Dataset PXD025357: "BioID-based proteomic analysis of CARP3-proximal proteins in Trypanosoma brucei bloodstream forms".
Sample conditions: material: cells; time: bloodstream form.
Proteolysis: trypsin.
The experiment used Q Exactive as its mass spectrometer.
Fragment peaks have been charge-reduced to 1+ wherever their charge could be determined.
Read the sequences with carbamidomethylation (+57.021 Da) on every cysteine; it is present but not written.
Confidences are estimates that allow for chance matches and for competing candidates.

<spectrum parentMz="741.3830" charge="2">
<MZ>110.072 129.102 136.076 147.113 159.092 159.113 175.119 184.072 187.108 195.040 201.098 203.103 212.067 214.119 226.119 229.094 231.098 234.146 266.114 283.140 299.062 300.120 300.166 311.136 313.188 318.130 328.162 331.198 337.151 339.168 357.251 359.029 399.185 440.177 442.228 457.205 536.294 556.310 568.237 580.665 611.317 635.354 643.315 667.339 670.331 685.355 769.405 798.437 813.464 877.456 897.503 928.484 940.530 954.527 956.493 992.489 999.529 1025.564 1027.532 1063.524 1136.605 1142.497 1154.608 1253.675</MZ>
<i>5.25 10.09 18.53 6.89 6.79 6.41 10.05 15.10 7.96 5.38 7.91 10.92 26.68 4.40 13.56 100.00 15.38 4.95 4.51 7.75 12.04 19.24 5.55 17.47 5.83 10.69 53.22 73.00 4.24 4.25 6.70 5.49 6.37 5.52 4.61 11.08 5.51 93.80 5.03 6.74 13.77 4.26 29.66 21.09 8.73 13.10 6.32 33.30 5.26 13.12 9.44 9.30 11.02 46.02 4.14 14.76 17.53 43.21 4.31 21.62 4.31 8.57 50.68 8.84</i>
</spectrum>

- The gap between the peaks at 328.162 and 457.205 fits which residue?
  Gap 129.043: glutamate (E), residue mass 129.043.

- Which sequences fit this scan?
  NNVEAGVLEPQPSK
Estimated probability: 99%
Other contenders: nothing close

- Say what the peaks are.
  y1-18 (129.102), y1 (147.113), a2 (201.098), b2-17 (212.067), int. NV (214.119), int. PQ (226.119), b2 (229.094), y2 (234.146), a3 (300.166), b3-17 (311.136), y3-18 (313.188), b3 (328.162), y3 (331.198), b4-17 (440.177), y4-17 (442.228), b4 (457.205), y5 (556.310), b6-17 (568.237), y6-18 (667.339), y6 (685.355), y7 (798.437), y8 (897.503), y9 (954.527), y10 (1025.564), y11-18 (1136.605), y11 (1154.608), y12 (1253.675)